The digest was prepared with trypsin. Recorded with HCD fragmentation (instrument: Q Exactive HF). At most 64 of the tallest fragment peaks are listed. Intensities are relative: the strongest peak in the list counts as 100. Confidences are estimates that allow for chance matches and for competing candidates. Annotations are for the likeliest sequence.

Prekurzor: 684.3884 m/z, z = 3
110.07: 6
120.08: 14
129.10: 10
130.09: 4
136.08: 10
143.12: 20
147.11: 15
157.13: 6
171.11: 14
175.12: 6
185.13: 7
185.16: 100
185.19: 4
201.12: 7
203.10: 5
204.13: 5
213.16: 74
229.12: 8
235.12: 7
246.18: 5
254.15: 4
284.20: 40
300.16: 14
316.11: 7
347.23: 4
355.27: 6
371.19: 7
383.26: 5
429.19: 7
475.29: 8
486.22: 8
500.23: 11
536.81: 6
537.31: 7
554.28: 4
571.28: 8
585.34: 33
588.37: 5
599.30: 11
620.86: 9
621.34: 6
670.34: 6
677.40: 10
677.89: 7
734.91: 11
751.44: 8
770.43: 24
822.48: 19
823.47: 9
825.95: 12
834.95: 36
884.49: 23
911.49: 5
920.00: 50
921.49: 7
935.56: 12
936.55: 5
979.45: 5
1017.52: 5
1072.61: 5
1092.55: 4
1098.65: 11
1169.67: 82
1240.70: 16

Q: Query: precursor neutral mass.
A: From (m/z − 1.00728) × 3 we get 2050.143 Da.

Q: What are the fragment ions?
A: 147.11: y1+, 246.18: y2+, 347.23: y3+, 475.29: y5+, 588.37: y6+, 751.44: y7+, 822.48: y8+, 935.56: y9+, 1072.61: y10+, 536.81: y10++, 1169.67: y11+, 585.34: y11++, 1240.70: y12+, 620.86: y12++, 677.40: y13++, 734.91: y14++, 770.43: y15++, 834.95: y16++, 884.49: y17++, 920.00: y18++, 213.16: b2+, 284.20: b3+, 383.26: b4+, 129.10: y1-H2O+, 130.09: y1-NH3+, 201.12: y4-NH3++, 825.95: y16-H2O++, 911.49: y18-NH3++, 185.16: a2+, 355.27: a4+, 143.12: int. AV-CO, 157.13: int. LA-CO, 171.11: int. AV, 185.13: int. LA, 229.12: int. VE, 235.12: int. PH, 300.16: int. AVE, 316.11: int. EAD, 371.19: int. AVEA, 429.19: int. EADL, 110.07: immonium H, 136.08: immonium Y, 537.31: y10++ iso1

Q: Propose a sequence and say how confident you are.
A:
1) VLAVEADLAPHLAYIGATVK, 99%

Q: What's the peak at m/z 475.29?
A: The signal at m/z 475.29 corresponds to y5+, namely the last 5 residues (GATVK), charge 1+.

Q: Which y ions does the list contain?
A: y1, y2, y3, y5, y6, y7, y8, y9, y10, y11, y12, y13, y14, y15, y16, y17 and y18.